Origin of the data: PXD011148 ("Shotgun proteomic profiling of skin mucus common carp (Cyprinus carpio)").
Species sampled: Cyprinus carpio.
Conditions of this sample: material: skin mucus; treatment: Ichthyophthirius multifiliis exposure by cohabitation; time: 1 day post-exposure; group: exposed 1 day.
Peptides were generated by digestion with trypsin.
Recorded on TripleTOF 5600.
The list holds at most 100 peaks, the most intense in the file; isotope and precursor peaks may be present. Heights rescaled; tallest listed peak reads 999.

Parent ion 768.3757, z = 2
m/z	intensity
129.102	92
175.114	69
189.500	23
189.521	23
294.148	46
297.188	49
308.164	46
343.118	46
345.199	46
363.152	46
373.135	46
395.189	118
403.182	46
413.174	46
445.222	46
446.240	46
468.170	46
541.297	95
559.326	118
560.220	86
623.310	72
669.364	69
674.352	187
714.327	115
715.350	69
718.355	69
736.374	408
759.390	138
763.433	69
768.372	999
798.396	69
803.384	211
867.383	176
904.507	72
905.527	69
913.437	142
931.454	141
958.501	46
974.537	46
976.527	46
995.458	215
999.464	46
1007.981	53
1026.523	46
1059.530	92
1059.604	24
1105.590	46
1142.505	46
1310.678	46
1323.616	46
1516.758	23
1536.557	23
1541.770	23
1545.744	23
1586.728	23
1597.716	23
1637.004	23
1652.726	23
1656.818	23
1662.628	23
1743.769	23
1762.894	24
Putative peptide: [-17.0265]-QLSTKQEDITM[+15.9949]SR (0.90)
Elemental formula: C62H106N18O25S | Share of listed intensity explained: 56% | Observed mass: 1534.737 Da | Order not shown by the fragments: Q1-K5, T10-R13
Fragment ions: 294.148: b3-H2O, 373.135: internal-QED, 395.189: b4-H2O, 446.240: y4-CH4SO, 541.297: b5, 559.326: y5-CH4SO, 623.310: y5, 669.364: b6, 674.352: y6-CH4SO, 736.374: parent-CH4SO++, 768.372: parent++, 798.396: b7, 867.383: y7, 913.437: b8, 931.454: y8-CH4SO, 995.458: y8, 1026.523: b9